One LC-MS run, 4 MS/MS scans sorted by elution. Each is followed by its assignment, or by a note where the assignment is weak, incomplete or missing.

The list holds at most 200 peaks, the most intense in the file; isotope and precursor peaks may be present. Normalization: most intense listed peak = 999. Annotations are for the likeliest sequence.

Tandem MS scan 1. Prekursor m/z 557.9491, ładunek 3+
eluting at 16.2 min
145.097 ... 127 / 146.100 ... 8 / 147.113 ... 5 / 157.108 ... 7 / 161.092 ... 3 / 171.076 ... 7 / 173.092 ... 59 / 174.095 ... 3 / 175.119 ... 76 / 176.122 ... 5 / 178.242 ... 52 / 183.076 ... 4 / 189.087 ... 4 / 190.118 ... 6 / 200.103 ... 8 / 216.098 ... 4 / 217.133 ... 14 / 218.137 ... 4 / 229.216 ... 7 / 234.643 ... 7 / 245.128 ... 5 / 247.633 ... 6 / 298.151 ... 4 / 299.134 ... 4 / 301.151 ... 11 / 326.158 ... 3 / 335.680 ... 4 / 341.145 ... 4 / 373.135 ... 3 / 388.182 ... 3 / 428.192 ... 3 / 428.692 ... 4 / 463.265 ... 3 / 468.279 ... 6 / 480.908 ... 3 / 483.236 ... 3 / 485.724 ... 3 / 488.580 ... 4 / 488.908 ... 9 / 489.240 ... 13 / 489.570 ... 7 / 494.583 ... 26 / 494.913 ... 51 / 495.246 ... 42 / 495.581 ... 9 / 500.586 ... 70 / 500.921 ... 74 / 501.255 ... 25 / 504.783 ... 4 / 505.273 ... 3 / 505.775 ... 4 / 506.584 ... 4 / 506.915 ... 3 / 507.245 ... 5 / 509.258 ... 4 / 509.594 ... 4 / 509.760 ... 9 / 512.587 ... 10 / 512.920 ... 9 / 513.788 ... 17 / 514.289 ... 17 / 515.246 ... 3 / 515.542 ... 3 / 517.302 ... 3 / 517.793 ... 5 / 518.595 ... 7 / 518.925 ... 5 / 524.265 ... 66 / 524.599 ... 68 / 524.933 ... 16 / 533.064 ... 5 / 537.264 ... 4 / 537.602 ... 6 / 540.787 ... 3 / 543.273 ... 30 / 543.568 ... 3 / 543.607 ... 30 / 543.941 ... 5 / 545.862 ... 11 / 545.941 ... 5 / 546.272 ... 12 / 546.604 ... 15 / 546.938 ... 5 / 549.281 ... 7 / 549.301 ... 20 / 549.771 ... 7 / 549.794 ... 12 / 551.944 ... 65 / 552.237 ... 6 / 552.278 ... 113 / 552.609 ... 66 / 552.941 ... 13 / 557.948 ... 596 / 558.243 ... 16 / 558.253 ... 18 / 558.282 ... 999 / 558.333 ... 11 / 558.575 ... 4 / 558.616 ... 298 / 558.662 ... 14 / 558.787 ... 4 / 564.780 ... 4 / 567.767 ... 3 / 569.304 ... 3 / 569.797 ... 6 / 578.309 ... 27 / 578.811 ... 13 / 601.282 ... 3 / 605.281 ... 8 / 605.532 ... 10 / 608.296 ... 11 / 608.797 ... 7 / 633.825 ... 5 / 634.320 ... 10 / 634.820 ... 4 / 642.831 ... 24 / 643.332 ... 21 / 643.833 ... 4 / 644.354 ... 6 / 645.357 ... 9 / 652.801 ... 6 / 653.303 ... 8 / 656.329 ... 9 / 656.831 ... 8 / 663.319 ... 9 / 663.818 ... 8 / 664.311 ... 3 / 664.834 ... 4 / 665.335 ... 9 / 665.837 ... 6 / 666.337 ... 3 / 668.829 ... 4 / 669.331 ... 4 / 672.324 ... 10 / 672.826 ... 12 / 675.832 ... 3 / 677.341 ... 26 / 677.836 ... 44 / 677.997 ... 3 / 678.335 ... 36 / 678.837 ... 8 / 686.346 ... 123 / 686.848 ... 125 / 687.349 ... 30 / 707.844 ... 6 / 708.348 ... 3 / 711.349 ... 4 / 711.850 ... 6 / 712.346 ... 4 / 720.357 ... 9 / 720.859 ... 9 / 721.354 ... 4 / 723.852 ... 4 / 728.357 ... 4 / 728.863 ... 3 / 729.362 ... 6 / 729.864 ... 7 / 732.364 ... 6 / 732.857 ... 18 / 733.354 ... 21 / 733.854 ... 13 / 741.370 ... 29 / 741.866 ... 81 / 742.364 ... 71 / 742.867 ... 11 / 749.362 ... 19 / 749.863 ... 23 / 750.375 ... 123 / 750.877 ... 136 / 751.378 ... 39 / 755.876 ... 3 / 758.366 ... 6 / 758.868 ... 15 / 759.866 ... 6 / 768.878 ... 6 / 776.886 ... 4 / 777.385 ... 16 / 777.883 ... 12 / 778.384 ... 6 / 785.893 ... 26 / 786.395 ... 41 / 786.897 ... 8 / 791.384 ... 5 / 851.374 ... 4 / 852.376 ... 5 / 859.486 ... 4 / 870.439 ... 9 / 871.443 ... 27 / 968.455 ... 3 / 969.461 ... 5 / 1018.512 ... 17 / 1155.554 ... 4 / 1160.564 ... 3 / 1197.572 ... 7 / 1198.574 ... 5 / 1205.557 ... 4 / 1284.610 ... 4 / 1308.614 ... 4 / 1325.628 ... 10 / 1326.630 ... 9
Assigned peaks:
- a2, 145.097
- a2 isotope, 146.100
- y1-H2O, 157.108
- b2, 173.092
- b2 isotope, 174.095
- y1, 175.119
- y1 isotope, 176.122
- internal-AQ, 200.103
- internal-QS, 216.098
- y3^2, 234.643
- b3, 301.151
- y4^2, 335.680
- b4, 388.182
- y6^2, 463.265
- y3, 468.279
- y11^3, 500.586
- y11^3 isotope, 500.921
- y11^3 2nd isotope, 501.255
- y7-H2O^2, 504.783
- y7-NH3^2, 505.273
- y7^2, 513.788
- y7^2 isotope, 514.289
- y12^3, 524.265
- y12^3 isotope, 524.599
- y12^3 2nd isotope, 524.933
- parent-H2O^3, 551.944
- parent-NH3^3, 552.278
- parent-NH3^3 isotope, 552.609
- parent-NH3^3 2nd isotope, 552.941
- parent^3, 557.948
- parent^3 isotope, 558.282
- parent^3 2nd isotope, 558.616
- y8-H2O^2, 569.304
- y8-NH3^2, 569.797
- y8^2, 578.309
- y8^2 isotope, 578.811
- y9-H2O^2, 633.825
- y9-NH3^2, 634.320
- y9-NH3^2 isotope, 634.820
- y9^2, 642.831
- y9^2 isotope, 643.332
- y9^2 2nd isotope, 643.833
- y10-H2O^2, 677.341
- y10-NH3^2, 677.836
- y10-NH3^2 isotope, 678.335
- y10-NH3^2 2nd isotope, 678.837
- y10^2, 686.346
- y10^2 isotope, 686.848
- y10^2 2nd isotope, 687.349
- y11-H2O^2, 741.370
- y11-NH3^2, 741.866
- y11-NH3^2 isotope, 742.364
- y11-NH3^2 2nd isotope, 742.867
- b12^2, 749.362
- b12^2 isotope, 749.863
- y11^2, 750.375
- y11^2 isotope, 750.877
- y11^2 2nd isotope, 751.378
- y12-H2O^2, 776.886
- y12-NH3^2, 777.385
- y12-NH3^2 isotope, 777.883
- y12-NH3^2 2nd isotope, 778.384
- y12^2, 785.893
- y12^2 isotope, 786.395
- y12^2 2nd isotope, 786.897
Possible sequences:
1. TAQSEETRVW[Oxidation]HRR, more likely than not

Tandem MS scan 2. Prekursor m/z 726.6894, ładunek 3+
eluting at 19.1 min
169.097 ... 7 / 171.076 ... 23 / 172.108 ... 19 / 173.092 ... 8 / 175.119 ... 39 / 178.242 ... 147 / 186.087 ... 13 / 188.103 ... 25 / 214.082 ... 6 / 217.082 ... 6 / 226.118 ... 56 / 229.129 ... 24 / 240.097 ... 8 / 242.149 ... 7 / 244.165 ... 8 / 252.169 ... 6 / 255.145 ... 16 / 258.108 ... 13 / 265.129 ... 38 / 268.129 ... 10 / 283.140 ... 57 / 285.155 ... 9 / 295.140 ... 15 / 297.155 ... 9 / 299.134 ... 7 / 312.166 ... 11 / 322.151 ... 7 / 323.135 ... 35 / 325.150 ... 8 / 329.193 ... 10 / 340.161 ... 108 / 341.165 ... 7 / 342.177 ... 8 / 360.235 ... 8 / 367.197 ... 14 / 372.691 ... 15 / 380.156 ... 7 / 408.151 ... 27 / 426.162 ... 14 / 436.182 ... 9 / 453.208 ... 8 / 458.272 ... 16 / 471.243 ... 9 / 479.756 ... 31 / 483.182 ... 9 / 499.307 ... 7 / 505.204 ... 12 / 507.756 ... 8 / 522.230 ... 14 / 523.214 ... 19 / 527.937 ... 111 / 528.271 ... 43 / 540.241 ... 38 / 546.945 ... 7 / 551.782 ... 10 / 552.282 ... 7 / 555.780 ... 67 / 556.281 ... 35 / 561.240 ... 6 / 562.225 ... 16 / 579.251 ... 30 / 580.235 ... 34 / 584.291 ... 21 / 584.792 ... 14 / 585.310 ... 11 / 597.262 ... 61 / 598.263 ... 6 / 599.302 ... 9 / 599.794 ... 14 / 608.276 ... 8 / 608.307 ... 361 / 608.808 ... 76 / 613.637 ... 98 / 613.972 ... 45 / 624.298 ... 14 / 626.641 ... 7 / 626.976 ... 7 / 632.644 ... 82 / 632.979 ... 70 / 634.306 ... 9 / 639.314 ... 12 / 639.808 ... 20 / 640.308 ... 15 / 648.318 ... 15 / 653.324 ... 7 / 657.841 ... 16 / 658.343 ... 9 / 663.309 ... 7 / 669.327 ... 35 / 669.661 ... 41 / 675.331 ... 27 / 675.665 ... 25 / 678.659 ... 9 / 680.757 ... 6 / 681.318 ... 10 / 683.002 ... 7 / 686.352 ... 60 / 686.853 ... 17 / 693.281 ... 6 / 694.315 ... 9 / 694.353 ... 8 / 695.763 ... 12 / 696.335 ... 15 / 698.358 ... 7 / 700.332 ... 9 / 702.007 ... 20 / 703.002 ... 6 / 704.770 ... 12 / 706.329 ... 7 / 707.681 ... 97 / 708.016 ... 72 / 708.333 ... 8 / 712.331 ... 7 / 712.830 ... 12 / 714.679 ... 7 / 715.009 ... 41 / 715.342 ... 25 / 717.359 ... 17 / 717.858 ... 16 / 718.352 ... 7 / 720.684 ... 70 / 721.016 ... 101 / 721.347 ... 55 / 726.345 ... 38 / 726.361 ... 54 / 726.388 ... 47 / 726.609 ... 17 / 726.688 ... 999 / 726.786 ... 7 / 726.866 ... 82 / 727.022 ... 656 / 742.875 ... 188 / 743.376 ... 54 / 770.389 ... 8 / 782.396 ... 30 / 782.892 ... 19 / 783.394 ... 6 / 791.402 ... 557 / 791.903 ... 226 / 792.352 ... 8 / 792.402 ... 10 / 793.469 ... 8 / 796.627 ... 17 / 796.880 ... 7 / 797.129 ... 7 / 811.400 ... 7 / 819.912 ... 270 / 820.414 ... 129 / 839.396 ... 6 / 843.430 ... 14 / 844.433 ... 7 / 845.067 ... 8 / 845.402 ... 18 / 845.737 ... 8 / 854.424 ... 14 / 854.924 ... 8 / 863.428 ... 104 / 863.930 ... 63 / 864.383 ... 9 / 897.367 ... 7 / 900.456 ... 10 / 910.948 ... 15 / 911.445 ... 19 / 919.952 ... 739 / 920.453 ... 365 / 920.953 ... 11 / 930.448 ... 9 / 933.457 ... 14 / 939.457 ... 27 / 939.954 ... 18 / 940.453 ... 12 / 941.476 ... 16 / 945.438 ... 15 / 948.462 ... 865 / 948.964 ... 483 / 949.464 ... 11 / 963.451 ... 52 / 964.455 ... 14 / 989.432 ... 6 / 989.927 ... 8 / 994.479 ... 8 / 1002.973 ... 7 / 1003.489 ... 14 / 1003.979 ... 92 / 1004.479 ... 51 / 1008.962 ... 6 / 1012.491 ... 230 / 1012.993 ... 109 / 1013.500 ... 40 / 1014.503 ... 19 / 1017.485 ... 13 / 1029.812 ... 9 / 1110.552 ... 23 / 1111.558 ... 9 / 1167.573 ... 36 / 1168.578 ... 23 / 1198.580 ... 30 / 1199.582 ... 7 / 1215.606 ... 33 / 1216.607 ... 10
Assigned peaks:
- internal-GP[Oxidation], 171.076
- y1, 175.119
- internal-QG, 186.087
- internal-PQ, 226.118
- internal-GP[Oxidation]S-H2O, 240.097
- a3, 255.145
- internal-GP[Oxidation]S, 258.108
- b3-H2O, 265.129
- internal-GPP[Oxidation], 268.129
- b3, 283.140
- internal-QGP[Oxidation], 299.134
- a4, 312.166
- b4-H2O, 322.151
- b4-NH3, 323.135
- internal-GPP[Oxidation]G, 325.150
- b4, 340.161
- b4 isotope, 341.165
- internal-PP[Oxidation]GV, 367.197
- b5-NH3, 436.182
- b5, 453.208
- y4, 458.272
- y9-NH3^2, 471.243
- y9^2, 479.756
- b6-H2O, 522.230
- b6-NH3, 523.214
- b6, 540.241
- y11^2, 551.782
- y11^2 isotope, 552.282
- b7-H2O, 579.251
- b7-NH3, 580.235
- b7, 597.262
- b7 isotope, 598.263
- y12-H2O^2, 599.302
- y12-NH3^2, 599.794
- y12^2, 608.307
- y12^2 isotope, 608.808
- y20^3, 632.644
- y20^3 isotope, 632.979
- y13^2, 657.841
- y13^2 isotope, 658.343
- y21^3, 675.331
- y21^3 isotope, 675.665
- y14^2, 686.352
- y14^2 isotope, 686.853
- b8, 694.315
- y22^3, 707.681
- y22^3 isotope, 708.016
- parent-H2O^3, 720.684
- parent-H2O^3 isotope, 721.016
- parent-H2O^3 2nd isotope, 721.347
- parent^3, 726.688
- parent^3 isotope, 727.022
- y15^2, 742.875
- y15^2 isotope, 743.376
- y16-H2O^2, 782.396
- y16-H2O^2 isotope, 782.892
- y16-H2O^2 2nd isotope, 783.394
- y16^2, 791.402
- y16^2 isotope, 791.903
- y16^2 2nd isotope, 792.402
- y17-NH3^2, 811.400
- y17^2, 819.912
- y17^2 isotope, 820.414
- y18-H2O^2, 854.424
- y18-H2O^2 isotope, 854.924
- y18^2, 863.428
- y18^2 isotope, 863.930
- b10, 864.383
- y19-H2O^2, 910.948
- y19-NH3^2, 911.445
- y19^2, 919.952
- y19^2 isotope, 920.453
- y19^2 2nd isotope, 920.953
- y20-H2O^2, 939.457
- y20-H2O^2 isotope, 939.954
- y20-H2O^2 2nd isotope, 940.453
- y9-NH3, 941.476
- b11-H2O, 945.438
- y20^2, 948.462
- y20^2 isotope, 948.964
- y20^2 2nd isotope, 949.464
- b11, 963.451
- b11 isotope, 964.455
- y21-H2O^2, 1003.489
- y21-NH3^2, 1003.979
- y21-NH3^2 isotope, 1004.479
- y21^2, 1012.491
- y21^2 isotope, 1012.993
- y21^2 2nd isotope, 1013.500
- y12-NH3, 1198.580
- y12-NH3 isotope, 1199.582
- y12, 1215.606
- y12 isotope, 1216.607
Possible sequences:
1. GPQGP[Oxidation]SGPP[Oxidation]GVP[Oxidation]GSP[Oxidation]GSSRP[Oxidation]GLR, more likely than not

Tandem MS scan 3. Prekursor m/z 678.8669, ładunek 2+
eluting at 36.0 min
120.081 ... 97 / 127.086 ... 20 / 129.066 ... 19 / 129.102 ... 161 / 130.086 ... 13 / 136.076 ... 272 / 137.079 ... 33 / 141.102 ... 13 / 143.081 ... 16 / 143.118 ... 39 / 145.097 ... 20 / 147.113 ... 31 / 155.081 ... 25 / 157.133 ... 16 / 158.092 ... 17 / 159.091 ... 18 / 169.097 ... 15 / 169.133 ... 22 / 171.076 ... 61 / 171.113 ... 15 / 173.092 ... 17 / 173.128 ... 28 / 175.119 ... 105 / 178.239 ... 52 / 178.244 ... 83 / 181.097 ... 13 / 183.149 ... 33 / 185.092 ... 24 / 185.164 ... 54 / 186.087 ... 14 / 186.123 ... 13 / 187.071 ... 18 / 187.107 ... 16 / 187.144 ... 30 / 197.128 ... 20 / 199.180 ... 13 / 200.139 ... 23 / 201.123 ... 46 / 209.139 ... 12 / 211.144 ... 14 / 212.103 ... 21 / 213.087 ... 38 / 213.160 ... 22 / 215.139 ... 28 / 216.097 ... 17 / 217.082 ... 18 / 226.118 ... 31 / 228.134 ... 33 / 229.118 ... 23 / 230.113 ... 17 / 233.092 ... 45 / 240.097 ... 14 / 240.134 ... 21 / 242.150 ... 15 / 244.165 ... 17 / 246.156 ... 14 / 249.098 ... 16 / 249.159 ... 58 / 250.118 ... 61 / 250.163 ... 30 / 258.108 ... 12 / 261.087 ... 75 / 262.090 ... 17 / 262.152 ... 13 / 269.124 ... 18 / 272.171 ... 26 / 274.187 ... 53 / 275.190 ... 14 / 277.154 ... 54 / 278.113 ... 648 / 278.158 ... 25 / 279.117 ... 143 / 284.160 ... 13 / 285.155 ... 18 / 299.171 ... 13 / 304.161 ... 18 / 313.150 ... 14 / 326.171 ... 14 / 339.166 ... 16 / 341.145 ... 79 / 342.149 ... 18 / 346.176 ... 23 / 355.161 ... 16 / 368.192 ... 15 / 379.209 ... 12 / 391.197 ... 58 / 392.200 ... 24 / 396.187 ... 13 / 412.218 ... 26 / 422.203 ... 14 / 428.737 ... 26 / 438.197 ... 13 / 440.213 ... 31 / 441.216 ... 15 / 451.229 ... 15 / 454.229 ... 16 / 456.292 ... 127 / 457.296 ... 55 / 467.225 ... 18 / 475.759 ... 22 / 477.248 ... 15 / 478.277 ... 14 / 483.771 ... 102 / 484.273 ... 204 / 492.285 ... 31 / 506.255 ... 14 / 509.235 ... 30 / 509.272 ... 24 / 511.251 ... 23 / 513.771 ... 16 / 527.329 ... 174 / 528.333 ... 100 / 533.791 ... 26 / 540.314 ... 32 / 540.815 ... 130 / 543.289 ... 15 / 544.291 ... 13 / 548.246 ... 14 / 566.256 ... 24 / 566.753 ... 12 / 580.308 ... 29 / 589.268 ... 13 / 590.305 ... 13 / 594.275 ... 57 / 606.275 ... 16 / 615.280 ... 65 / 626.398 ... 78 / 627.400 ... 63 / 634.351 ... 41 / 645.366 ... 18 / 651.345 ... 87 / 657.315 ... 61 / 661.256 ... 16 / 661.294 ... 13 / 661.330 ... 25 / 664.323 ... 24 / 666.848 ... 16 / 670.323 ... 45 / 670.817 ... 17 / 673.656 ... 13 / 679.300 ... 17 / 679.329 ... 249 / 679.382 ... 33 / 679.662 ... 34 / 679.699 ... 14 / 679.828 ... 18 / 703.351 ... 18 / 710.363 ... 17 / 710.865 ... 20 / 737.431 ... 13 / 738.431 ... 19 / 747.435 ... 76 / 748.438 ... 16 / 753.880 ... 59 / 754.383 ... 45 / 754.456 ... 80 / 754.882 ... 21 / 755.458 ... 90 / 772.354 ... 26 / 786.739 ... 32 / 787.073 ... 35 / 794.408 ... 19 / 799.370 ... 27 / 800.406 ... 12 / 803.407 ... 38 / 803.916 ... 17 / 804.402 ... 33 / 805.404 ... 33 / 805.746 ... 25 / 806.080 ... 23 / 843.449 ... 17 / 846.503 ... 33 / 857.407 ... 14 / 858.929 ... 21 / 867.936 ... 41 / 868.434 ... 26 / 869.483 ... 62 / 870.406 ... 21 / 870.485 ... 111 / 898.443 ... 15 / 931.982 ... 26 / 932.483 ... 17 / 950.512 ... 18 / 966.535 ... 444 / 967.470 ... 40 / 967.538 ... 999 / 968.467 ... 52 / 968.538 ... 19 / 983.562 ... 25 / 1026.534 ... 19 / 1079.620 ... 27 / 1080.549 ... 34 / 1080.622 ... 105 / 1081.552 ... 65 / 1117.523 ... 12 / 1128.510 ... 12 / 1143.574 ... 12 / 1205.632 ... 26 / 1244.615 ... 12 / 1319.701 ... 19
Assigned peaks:
- Y immonium, 136.076
- Y immonium isotope, 137.079
- y1-NH3, 158.092
- y1, 175.119
- y2, 246.156
- a2, 250.118
- b2-NH3, 261.087
- b2-NH3 isotope, 262.090
- b2, 278.113
- b2 isotope, 279.117
- internal-QVA, 299.171
- internal-LPN[Deamidated], 326.171
- internal-PN[Deamidated]Q, 341.145
- internal-PN[Deamidated]Q isotope, 342.149
- b3, 391.197
- b3 isotope, 392.200
- internal-NLPN[Deamidated], 440.213
- internal-NLPN[Deamidated] isotope, 441.216
- internal-LPN[Deamidated]Q, 454.229
- y4, 456.292
- y4 isotope, 457.296
- y9^2, 483.771
- internal-PN[Deamidated]QVA, 511.251
- y5, 527.329
- y5 isotope, 528.333
- y10^2, 540.314
- y6, 626.398
- y6 isotope, 627.400
- y7-NH3, 737.431
- y7, 754.456
- y8, 869.483
- y9, 966.535
- y10, 1079.620
Possible sequences:
1. YNLPN[Deamidated]QVAPLAR, almost certain

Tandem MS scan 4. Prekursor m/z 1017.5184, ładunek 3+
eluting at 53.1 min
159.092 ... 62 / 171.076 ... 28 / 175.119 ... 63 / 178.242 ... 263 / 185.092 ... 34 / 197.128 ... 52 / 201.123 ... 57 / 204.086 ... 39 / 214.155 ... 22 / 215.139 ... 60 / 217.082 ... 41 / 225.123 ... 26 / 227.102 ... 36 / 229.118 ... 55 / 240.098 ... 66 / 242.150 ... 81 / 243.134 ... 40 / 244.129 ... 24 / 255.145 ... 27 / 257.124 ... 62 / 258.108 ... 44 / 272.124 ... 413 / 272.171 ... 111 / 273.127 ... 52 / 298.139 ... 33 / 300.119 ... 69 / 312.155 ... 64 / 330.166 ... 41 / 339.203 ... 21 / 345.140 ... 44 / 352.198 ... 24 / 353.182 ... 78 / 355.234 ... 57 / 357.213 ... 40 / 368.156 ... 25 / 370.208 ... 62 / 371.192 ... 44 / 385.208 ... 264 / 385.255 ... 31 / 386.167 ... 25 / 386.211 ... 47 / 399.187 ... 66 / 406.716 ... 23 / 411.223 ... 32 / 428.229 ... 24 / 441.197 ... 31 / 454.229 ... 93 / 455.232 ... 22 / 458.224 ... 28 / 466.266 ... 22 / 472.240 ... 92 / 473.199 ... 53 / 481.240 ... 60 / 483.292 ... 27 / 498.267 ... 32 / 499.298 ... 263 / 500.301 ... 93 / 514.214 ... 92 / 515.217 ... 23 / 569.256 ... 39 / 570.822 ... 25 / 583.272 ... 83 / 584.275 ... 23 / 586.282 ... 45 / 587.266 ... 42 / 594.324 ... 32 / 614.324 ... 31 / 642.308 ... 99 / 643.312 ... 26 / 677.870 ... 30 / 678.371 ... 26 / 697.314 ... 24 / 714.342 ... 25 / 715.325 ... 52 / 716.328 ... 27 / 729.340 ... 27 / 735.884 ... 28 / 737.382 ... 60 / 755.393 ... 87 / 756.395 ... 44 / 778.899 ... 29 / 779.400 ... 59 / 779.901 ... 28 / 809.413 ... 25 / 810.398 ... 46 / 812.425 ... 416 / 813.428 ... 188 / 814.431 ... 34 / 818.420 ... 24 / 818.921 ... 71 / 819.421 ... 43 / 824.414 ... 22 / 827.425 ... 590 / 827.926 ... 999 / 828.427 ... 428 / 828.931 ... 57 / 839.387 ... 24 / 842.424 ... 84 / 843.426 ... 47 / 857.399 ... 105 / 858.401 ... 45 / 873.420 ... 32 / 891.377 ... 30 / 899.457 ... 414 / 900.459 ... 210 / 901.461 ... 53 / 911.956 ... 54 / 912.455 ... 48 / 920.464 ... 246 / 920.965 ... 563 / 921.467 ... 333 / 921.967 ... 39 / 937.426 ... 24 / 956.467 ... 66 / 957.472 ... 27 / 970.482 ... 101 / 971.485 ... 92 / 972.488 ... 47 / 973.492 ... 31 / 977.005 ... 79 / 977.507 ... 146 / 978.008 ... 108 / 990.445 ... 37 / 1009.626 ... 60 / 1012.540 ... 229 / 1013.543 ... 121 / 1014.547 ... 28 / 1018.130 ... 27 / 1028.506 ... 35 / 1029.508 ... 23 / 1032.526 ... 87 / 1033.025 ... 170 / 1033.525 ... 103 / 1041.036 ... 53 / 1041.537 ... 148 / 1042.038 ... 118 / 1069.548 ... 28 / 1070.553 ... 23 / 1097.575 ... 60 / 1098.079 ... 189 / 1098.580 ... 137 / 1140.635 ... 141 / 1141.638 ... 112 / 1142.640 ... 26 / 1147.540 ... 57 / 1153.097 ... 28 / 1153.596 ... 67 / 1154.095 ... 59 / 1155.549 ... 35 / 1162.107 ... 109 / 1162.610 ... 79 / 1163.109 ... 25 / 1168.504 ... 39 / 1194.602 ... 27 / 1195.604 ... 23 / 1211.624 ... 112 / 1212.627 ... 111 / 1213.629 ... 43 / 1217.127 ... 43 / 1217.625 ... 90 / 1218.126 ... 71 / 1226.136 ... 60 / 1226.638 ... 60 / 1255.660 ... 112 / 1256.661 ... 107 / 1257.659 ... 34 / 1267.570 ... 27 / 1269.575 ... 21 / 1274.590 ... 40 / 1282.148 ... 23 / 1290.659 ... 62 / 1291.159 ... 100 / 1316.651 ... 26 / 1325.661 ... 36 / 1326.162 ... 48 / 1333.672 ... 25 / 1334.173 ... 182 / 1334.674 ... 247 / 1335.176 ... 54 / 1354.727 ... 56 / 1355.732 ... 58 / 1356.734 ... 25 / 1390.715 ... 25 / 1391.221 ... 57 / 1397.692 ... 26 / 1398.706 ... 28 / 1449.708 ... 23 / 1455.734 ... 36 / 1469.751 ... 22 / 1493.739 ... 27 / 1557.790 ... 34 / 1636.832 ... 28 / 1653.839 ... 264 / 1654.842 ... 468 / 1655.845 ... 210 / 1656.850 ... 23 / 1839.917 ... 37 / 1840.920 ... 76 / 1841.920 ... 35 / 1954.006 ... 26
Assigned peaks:
- W immonium, 159.092
- y1, 175.119
- internal-PS, 185.092
- internal-LS, 201.123
- internal-QL-CO, 214.155
- internal-EL-CO, 215.139
- internal-SE, 217.082
- internal-EL-H2O, 225.123
- internal-EQ-H2O, 240.098
- internal-QL, 242.150
- internal-EL, 243.134
- a2, 244.129
- y2-NH3, 255.145
- internal-QQ, 257.124
- internal-EQ, 258.108
- b2, 272.124
- y2, 272.171
- b2 isotope, 273.127
- internal-PSD, 300.119
- internal-ELS-H2O, 312.155
- internal-ELS, 330.166
- internal-SEQ, 345.140
- internal-LQL, 355.234
- a3, 357.213
- internal-EQQ-H2O, 368.156
- internal-QQL, 370.208
- b3, 385.208
- y3, 385.255
- internal-EQQ, 386.167
- b3 isotope, 386.211
- internal-PSDV, 399.187
- y7^2, 406.716
- internal-QLW, 428.229
- b4-H2O, 454.229
- b4-H2O isotope, 455.232
- internal-LSEQ, 458.224
- b4, 472.240
- internal-SEQQ, 473.199
- internal-QLQL, 483.292
- internal-QQLQ, 498.267
- y4, 499.298
- y4 isotope, 500.301
- internal-PSDVD, 514.214
- internal-PSDVD isotope, 515.217
- y10^2, 570.822
- b5-H2O, 583.272
- b5-H2O isotope, 584.275
- y5, 614.324
- internal-PSDVDK, 642.308
- internal-PSDVDK isotope, 643.312
- y12^2, 677.870
- y12^2 isotope, 678.371
- b6, 729.340
- y14^2, 778.899
- y7, 812.425
- y7 isotope, 813.428
- y7 2nd isotope, 814.431
- y15-H2O^2, 818.420
- y15^2, 827.425
- y15^2 isotope, 827.926
- y15^2 2nd isotope, 828.427
- y15^2 3rd isotope, 828.931
- b7-H2O, 839.387
- b7, 857.399
- b7 isotope, 858.401
- y8, 899.457
- y8 isotope, 900.459
- y8 2nd isotope, 901.461
- y16-NH3^2, 911.956
- y16-NH3^2 isotope, 912.455
- y16^2, 920.464
- b8, 970.482
- b8 isotope, 971.485
- b8 2nd isotope, 972.488
- b8 3rd isotope, 973.492
- y17^2, 977.005
- y17^2 isotope, 977.507
- y17^2 2nd isotope, 978.008
- y9, 1012.540
- y9 isotope, 1013.543
- y9 2nd isotope, 1014.547
- y18-NH3^2, 1032.526
- y18-NH3^2 isotope, 1033.025
- y18-NH3^2 2nd isotope, 1033.525
- y18^2, 1041.036
- y19^2, 1097.575
- y10, 1140.635
- y10 isotope, 1141.638
- y10 2nd isotope, 1142.640
- y20-NH3^2, 1153.097
- y20-NH3^2 isotope, 1153.596
- y20-NH3^2 2nd isotope, 1154.095
- b10-NH3, 1194.602
- b10-NH3 isotope, 1195.604
- b10, 1211.624
- b10 isotope, 1212.627
- b10 2nd isotope, 1213.629
- y21-NH3^2, 1217.127
- y21-NH3^2 isotope, 1217.625
- y21-NH3^2 2nd isotope, 1218.126
- y11, 1255.660
- y11 isotope, 1256.661
- y11 2nd isotope, 1257.659
- y12, 1354.727
- y12 isotope, 1355.732
- y12 2nd isotope, 1356.734
- b11, 1397.692
- b11 isotope, 1398.706
- y13, 1469.751
- y15, 1653.839
- y15 isotope, 1654.842
- y15 2nd isotope, 1655.845
- y15 3rd isotope, 1656.850
- y16, 1839.917
- y16 isotope, 1840.920
- y16 2nd isotope, 1841.920
Possible sequences:
1. [Carbamyl]-VELSEQQLQLWPSDVDKLSPTDNLPR, highly likely

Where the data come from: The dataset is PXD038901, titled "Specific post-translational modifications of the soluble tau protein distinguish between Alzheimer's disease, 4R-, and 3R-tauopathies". The specimen is from Homo sapiens. Recorded for this sample: material: post mortem brain cortex. The peptides result from digestion with trypsin. For these measurements the instrument was Orbitrap Fusion Lumos and fragmentation was done by HCD.